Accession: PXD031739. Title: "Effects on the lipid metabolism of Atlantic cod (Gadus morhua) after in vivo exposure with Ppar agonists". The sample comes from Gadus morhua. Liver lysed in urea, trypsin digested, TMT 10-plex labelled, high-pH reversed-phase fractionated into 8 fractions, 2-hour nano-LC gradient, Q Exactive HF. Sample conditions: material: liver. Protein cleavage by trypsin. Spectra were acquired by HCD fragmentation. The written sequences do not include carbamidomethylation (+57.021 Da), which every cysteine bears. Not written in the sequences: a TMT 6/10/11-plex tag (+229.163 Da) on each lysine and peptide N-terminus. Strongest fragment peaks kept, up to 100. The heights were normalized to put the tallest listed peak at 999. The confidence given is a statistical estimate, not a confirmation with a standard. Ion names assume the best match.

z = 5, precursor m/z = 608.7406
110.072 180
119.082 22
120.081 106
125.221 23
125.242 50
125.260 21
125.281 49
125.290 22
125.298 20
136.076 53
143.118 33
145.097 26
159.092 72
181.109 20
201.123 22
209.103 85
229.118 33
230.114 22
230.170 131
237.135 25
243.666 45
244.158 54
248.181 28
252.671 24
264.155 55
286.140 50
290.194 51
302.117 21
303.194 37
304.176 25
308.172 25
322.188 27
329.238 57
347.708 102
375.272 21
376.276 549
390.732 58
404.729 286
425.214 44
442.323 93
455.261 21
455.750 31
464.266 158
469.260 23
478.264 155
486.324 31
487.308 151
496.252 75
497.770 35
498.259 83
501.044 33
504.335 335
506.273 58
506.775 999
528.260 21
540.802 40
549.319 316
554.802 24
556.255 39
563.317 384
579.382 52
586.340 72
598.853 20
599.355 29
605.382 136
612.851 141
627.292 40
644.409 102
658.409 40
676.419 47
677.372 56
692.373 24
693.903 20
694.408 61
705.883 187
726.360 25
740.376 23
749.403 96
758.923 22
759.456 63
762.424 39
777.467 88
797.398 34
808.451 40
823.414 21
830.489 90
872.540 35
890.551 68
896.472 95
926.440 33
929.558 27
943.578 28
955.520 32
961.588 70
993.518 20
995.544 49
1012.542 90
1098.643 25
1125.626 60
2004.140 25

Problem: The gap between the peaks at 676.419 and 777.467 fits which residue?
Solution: The observed gap, 101.048, agrees with the residue mass of threonine (T), 101.048.

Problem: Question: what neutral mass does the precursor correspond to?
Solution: It is 3038.667 Da, since (m/z − 1.00728) × 5 gives that value.

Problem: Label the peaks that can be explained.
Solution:
376.276,y1 +K
504.335,y2 +Q
252.671,y2(2+)
605.382,y3 +T
303.194,y3(2+)
676.419,y4 +A
777.467,y5 +T
890.551,y6 +I
961.588,y7 +A
1098.643,y8 +H
758.923,y12(2+)
329.238,b1 +V
442.323,b2 +I
579.382,b3 +H
290.194,b3(2+)
694.408,b4 +D
347.708,b4(2+)
808.451,b5 +N
404.729,b5(2+)
955.520,b6 +F
478.264,b6(2+)
1012.542,b7 +G
506.775,b7(2+)
1125.626,b8 +I
563.317,b8(2+)
612.851,b9(2+) +V
677.372,b10(2+) +E
705.883,b11(2+) +G
762.424,b12(2+) +L
486.324,y2-H2O
487.308,y2-NH3
244.158,y2-NH3(2+)
658.409,y4-H2O
759.456,y5-H2O
872.540,y6-H2O
943.578,y7-H2O
469.260,b6-H2O(2+)
497.770,b7-H2O(2+)
498.259,b7-NH3(2+)
554.802,b8-NH3(2+)
181.109,int HA-CO
201.123,int TV
209.103,int HA
229.118,int VE
230.114,int TQ
237.135,int VH
286.140,int VEG
308.172,int VHA
322.188,int HAI
425.214,int STVH
110.072,H immonium
120.081,F immonium
230.170,cleaved tag

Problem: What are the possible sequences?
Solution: VIHDNFGIVEGLMSTVHAITATQK [0.99]

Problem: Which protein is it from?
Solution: Glyceraldehyde-3-phosphate dehydrogenase (gapdh, A0A8C4ZDS6), residues 163 to 186.

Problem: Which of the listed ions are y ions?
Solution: y1, y2, y3, y4, y5, y6, y7, y8 and y12.

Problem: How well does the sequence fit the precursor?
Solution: The mass error is +1.2 ppm, as the calculated m/z is 608.7399.